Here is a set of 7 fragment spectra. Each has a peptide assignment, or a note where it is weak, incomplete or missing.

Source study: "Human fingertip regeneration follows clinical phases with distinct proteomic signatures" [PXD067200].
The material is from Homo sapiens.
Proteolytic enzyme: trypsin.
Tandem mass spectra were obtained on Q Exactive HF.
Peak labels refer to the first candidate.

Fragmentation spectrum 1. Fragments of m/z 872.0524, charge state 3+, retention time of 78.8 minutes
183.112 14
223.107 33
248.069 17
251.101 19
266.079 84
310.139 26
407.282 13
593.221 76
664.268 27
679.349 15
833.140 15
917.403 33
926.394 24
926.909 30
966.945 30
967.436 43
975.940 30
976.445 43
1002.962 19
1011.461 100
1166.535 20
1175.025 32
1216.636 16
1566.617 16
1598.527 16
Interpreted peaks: 223.107 [a2]; 248.069 [y2-H2O]; 251.101 [b2]; 266.079 [y2]; 310.139 [a3]; 593.221 [y5]; 917.403 [b16-H2O^2+]; 966.945 [b17-H2O^2+]; 967.436 [b17-NH3^2+]; 975.940 [b17^2+]; 976.445 [b17^2+ isotope]; 1011.461 [b18^2+]; 1175.025 [b21^2+]
What it could be:
- SYSC(cam)QVTH(cam)EGSTVEKTVAPTEC(cam)S	unlikely, 15%
- SYSC(cam)QVTHEGSTVEK(cam)TVAPTEC(cam)S	unlikely, 10%
- SYSC(cam)QVTHE(cam)GSTVEKTVAPTEC(cam)S	unlikely, 5%
- SYSC(cam)QVTHEGSTVE(cam)KTVAPTEC(cam)S	unlikely, 5%

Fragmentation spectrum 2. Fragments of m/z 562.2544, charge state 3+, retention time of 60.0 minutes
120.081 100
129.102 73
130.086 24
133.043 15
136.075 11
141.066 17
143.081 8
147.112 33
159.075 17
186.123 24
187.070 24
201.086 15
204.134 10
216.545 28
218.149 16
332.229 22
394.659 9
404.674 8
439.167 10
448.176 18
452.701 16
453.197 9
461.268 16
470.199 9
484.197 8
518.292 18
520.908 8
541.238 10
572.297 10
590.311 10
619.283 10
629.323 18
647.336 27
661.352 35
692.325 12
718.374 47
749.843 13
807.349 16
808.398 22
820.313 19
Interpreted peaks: 120.081 [immonium F]; 129.102 [y1-H2O]; 130.086 [y1-NH3]; 133.043 [immonium C(cam)]; 147.112 [y1]; 159.075 [a2]; 186.123 [internal-GK]; 187.070 [b2]; 201.086 [internal-AE]; 332.229 [y3]; 484.197 [b8^2+]; 518.292 [y4]; 619.283 [y10-H2O^2+]; 629.323 [y5-H2O]; 647.336 [y5]; 692.325 [y11^2+]; 718.374 [y6]; 749.843 [y12^2+]; 807.349 [y13^2+]; 820.313 [b7]
What it could be:
- ADDKETC(cam)FAEE(cam)GKK	unlikely, 30%
- ADDKETC(cam)FAE(cam)EGKK	unlikely, 20%
- ADDKETC(cam)FAEEGK(cam)K	unlikely, 10%
- ADDK(cam)ETC(cam)FAEEGKK	unlikely, 5%

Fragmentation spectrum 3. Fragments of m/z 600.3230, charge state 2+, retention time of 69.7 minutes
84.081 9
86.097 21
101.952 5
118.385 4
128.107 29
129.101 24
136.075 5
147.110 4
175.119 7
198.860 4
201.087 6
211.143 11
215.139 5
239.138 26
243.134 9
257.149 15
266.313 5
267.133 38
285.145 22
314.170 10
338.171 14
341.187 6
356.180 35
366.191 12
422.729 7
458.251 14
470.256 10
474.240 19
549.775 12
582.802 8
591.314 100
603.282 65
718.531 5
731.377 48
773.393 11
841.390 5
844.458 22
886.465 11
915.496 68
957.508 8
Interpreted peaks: -
What it could be: not identified

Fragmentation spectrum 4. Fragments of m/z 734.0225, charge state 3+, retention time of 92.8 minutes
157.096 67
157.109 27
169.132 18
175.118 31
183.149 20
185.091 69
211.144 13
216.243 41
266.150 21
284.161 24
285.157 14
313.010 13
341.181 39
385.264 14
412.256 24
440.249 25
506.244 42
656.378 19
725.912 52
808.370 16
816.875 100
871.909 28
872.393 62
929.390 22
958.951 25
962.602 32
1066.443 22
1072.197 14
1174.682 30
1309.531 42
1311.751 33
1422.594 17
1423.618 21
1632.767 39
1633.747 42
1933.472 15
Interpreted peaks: 157.096 [a2]; 183.149 [internal-PI-CO]; 185.091 [b2]; 211.144 [internal-PI]; 266.150 [b3-H2O]; 284.161 [b3]; 285.157 [internal-GVQ]; 341.181 [b4]; 412.256 [a5]; 440.249 [b5]; 808.370 [y14-NH3^2+]; 816.875 [y14^2+]; 871.909 [y15-H2O^2+]; 872.393 [y15-NH3^2+]; 929.390 [y8]; 958.951 [y17^2+]; 1066.443 [y9]; 1309.531 [y11]; 1422.594 [y12]; 1632.767 [y14]
What it could be:
- SPVGVQPILNEHTFC(cam)AGMS(fo)K	unlikely, 25%
- SPVGVQPILNEHT(fo)FC(cam)AGMSK	unlikely, 15%

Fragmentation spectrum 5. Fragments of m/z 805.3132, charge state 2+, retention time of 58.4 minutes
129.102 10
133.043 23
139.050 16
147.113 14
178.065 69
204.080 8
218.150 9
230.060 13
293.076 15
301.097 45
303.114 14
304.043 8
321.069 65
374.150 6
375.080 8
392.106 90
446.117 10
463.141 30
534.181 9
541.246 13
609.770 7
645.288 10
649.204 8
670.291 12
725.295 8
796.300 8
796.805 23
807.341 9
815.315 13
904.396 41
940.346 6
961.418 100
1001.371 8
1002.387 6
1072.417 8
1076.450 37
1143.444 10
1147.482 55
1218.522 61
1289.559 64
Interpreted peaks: 129.102 [y1-H2O]; 133.043 [a1]; 147.113 [y1]; 218.150 [y2]; 293.076 [a2]; 303.114 [internal-C(cam)AA]; 321.069 [b2]; 374.150 [internal-C(cam)AAA]; 392.106 [b3]; 463.141 [b4]; 534.181 [b5]; 541.246 [y4]; 609.770 [y10^2+]; 645.288 [y11^2+]; 649.204 [b6]; 670.291 [y5]; 725.295 [y12^2+]; 796.300 [p-H2O^2+]; 796.805 [p-NH3^2+]; 815.315 [internal-PH(cam)EC(cam)YA]; 940.346 [b8]; 961.418 [y7]; 1076.450 [y8]; 1147.482 [y9]; 1218.522 [y10]; 1289.559 [y11]
What it could be:
- C(cam)C(cam)AAADPH(cam)EC(cam)YAK	possible, 45%
- C(cam)C(cam)AAAD(cam)PHEC(cam)YAK	unlikely, 25%

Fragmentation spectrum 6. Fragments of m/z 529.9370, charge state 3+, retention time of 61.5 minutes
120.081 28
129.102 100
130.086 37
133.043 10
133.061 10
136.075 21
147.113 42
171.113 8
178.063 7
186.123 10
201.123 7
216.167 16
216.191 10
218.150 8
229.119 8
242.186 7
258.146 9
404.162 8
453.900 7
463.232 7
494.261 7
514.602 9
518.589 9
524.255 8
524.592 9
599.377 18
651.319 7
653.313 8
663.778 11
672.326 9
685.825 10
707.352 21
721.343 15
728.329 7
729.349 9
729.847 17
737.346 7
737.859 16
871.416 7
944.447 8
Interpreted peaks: 129.102 [y1-H2O]; 130.086 [y1-NH3]; 136.075 [immonium Y]; 147.113 [y1]; 186.123 [b2]; 201.123 [y2-NH3]; 218.150 [y2]; 524.255 [p-NH3^3+]; 524.592 [p-NH3^3+ isotope]; 651.319 [y10^2+]; 685.825 [b11^2+]; 721.343 [b12^2+]
What it could be:
- KGTDYHKQPWQ(deam)AK	unlikely, 20%
- KGTDYHKQ(deam)PWQAK	unlikely, 15%

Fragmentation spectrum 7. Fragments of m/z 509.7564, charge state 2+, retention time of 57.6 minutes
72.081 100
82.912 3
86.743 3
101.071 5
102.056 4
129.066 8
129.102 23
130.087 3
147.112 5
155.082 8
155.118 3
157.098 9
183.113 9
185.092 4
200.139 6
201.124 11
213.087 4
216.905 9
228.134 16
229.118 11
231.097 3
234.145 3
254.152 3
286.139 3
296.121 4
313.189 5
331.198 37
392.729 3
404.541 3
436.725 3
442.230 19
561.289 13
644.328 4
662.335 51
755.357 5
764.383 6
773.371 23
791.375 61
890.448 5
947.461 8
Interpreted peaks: 72.081 [immonium V]; 101.071 [a2]; 102.056 [immonium E]; 129.066 [b2]; 129.102 [y1-H2O]; 130.087 [y1-NH3]; 147.112 [y1]; 157.098 [internal-GV]; 185.092 [internal-PS]; 200.139 [a3]; 201.124 [internal-VE-CO]; 213.087 [internal-ET-H2O]; 228.134 [b3]; 229.118 [internal-VE]; 231.097 [internal-ET]; 234.145 [y2]; 286.139 [internal-GVE]; 313.189 [y3-H2O]; 331.198 [y3]; 436.725 [y8-H2O^2+]; 442.230 [y4-H2O]; 561.289 [y5]; 644.328 [y6-H2O]; 662.335 [y6]; 773.371 [y7-H2O]; 791.375 [y7]; 890.448 [y8]; 947.461 [y9]
What it could be:
- AGVETTT(fo)PSK	likely, 65%
- AGVETT(fo)TPSK	unlikely, 25%